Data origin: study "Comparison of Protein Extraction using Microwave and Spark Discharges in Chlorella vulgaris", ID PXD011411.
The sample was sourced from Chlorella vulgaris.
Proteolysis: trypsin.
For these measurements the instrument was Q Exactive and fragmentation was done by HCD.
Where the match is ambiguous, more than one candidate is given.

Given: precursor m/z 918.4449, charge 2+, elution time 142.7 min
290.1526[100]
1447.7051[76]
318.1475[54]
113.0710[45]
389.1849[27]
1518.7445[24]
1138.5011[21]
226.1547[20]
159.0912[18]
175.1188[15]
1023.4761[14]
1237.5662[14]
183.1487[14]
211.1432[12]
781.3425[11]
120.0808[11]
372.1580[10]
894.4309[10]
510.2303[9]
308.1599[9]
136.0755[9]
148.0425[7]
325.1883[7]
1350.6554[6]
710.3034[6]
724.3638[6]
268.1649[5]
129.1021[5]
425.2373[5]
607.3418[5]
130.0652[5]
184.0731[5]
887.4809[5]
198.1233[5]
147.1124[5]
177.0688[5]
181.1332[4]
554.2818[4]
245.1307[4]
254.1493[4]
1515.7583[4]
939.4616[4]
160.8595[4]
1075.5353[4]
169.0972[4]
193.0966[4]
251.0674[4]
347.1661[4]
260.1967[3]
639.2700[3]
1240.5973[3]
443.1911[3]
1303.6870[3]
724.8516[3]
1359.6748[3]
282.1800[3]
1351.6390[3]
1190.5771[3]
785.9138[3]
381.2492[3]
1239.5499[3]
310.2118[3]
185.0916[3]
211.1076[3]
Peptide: (cam)-M(ox)IAPLVDEIAAEYGDR
Certainty: 0.65
Observed mass: 1834.875 Da
What each peak is: 136.0755: imm Y, 169.0972: internal AP, 175.1188: y(1), 177.0688: a(1), 183.1487: internal PL-CO, 211.1432: internal PL, 254.1493: b(2)-CH4SO, 282.1800: internal IAP, 290.1526: a(2), 310.2118: internal PLV, 318.1475: b(2), 325.1883: b(3)-CH4SO, 347.1661: y(3), 381.2492: internal APLV, 389.1849: b(3), 425.2373: internal PLVD, 510.2303: y(4), 554.2818: internal PLVDE, 639.2700: y(5), 710.3034: y(6), 724.3638: y(13)++, 781.3425: y(7), 894.4309: y(8), 1023.4761: y(9), 1138.5011: y(10), 1237.5662: y(11), 1350.6554: y(12), 1447.7051: y(13), 1518.7445: y(14)